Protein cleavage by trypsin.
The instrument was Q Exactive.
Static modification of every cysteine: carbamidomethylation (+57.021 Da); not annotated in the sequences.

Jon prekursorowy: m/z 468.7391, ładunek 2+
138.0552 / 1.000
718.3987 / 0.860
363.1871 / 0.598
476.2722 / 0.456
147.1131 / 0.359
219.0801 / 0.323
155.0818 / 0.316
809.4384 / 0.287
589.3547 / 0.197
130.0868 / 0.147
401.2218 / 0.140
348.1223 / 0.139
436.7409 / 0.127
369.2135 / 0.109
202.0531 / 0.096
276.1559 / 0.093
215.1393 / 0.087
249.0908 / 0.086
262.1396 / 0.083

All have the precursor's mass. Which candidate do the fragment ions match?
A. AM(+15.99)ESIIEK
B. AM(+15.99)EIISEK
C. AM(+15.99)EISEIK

Which one? B, AM(+15.99)EIISEK. Series b and y, matched ions: 6 for A, 8 for B and 6 for C.

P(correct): 0.99
Peaks accounted for:
  130.09 y1-NH3
  147.11 y1
  155.08 b2-CH4SO
  219.08 b2
  276.16 y2
  348.12 b3
  363.19 y3
  436.74 prec-CH4SO++
  476.27 y4
  589.35 y5
  718.40 y6